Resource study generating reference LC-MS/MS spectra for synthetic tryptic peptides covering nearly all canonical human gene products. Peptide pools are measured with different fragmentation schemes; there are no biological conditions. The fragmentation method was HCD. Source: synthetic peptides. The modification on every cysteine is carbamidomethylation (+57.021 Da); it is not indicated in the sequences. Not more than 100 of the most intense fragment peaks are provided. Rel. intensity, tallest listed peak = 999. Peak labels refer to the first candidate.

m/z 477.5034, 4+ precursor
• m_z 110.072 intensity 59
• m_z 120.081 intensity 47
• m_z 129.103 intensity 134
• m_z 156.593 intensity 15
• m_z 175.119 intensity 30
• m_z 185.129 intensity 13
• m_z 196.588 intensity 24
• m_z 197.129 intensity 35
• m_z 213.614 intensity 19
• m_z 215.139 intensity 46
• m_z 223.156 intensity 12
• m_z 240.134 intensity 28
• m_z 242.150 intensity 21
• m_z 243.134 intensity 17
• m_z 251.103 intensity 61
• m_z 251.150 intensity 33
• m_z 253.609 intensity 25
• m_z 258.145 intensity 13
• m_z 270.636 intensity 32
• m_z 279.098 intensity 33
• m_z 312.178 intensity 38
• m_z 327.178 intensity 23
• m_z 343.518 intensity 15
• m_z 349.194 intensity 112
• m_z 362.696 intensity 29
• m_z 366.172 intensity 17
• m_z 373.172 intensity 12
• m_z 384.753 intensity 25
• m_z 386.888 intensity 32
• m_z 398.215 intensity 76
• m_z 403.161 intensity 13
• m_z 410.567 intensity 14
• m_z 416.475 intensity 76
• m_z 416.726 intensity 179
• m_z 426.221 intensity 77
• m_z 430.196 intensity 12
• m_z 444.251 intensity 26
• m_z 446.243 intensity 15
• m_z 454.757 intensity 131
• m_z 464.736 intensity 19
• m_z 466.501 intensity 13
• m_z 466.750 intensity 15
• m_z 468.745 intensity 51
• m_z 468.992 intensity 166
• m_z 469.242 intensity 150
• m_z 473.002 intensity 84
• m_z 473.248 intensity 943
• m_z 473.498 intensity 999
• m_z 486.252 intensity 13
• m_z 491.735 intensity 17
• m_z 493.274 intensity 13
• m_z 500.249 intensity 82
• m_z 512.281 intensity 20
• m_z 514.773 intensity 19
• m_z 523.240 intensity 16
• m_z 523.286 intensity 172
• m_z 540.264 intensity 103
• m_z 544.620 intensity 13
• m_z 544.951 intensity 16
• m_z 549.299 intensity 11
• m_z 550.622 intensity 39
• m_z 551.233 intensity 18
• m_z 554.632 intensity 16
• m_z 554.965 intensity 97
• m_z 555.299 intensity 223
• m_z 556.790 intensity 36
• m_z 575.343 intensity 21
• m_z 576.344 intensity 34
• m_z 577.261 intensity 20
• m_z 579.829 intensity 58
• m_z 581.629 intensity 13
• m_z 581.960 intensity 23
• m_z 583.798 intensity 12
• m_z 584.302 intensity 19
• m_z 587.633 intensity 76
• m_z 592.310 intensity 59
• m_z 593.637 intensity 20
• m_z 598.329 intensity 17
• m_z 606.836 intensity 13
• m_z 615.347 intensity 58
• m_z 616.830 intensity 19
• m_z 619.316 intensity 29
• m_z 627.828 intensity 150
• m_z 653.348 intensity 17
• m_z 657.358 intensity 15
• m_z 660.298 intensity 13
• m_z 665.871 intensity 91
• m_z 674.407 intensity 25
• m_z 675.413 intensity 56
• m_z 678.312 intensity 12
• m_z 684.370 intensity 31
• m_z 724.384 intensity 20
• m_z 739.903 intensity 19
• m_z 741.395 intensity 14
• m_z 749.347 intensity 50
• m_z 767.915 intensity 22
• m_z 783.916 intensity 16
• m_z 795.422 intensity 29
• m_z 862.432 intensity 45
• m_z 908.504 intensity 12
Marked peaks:
175.119,y1 +R
312.178,y2 +H
156.593,y2++
426.221,y3 +N
213.614,y3++
540.264,y4 +N
270.636,y4++
653.348,y5 +L
327.178,y5++
724.384,y6 +A
362.696,y6++
795.422,y7 +A
398.215,y7++
908.504,y8 +L
454.757,y8++
523.286,y9++ +H
349.194,y9+++
579.829,y10++ +L
386.888,y10+++
615.347,y11++ +A
410.567,y11+++
665.871,y12++ +T
444.251,y12+++
493.274,y13+++ +F
767.915,y14++ +G
512.281,y14+++
550.622,y15+++ +D
593.637,y16+++ +E
258.145,b2 +KE
373.172,b3 +D
430.196,b4 +G
577.261,b5 +F
678.312,b6 +T
749.347,b7 +A
862.432,b8 +L
500.249,b9++ +H
556.790,b10++ +L
592.310,b11++ +A
627.828,b12++ +A
684.370,b13++ +L
741.395,b14++ +N
523.240,y4-NH3
446.243,y8-NH3++
514.773,y9-NH3++
606.836,y11-NH3++
657.358,y12-NH3++
240.134,b2-H2O
660.298,b6-H2O
366.172,b7-H2O++
491.735,b9-NH3++
583.798,b11-NH3++
619.316,b12-NH3++
473.002,p-H2O++++
473.248,p-NH3++++
185.129,internal-AL
223.156,internal-LH-CO
251.150,internal-LH
110.072,immonium H
120.081,immonium F
473.498,p-NH3++++ iso1
Rank 1: KEDGFTALHLAALNNHR
Assignment confidence: 0.99
Mods: none
Formula: C83H131N27O25
Precursor mass error: +1.9 ppm
Backbone bonds with an ion: 16 of 16
Residues the ladder does not order: none